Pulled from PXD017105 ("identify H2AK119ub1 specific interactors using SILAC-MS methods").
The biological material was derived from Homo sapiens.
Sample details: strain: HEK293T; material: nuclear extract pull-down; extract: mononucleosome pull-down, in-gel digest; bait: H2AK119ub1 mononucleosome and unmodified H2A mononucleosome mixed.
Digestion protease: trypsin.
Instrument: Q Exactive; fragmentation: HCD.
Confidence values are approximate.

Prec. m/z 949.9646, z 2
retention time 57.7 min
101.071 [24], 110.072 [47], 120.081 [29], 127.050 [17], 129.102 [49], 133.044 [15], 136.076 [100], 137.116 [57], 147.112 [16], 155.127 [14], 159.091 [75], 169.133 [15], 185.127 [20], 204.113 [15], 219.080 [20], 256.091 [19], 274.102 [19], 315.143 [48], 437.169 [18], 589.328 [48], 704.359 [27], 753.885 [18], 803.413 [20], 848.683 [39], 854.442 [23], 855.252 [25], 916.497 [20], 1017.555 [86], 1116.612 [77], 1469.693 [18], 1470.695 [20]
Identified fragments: y1 at 147.112 | y5 at 589.328 | y6 at 704.359 | y7 at 803.413 | y8 at 916.497 | y9 at 1017.555 | y10 at 1116.612 | b3 at 274.102 | b4 at 437.169 | y1-H2O at 129.102 | b3-H2O at 256.091 | immonium Q at 101.071 | immonium C(cam) at 133.044 | immonium Y at 136.076
Best hit: GTDYC[Carbamidomethyl]SVVTIVDQTNVK (99%)
Formula: C80H131N21O30S
Monoisotopic mass: 1897.9091 Da
Error: +2.9 ppm
Intensity explained: 52%
Protein match: Protection of telomeres protein 1 (POT1, Q9NUX5)
Residues: 40-56
Taxon: Homo sapiens
Neutral mass: 1897.915 Da
Residues the ladder does not order: G1-D3, C5-V7, Q13-V16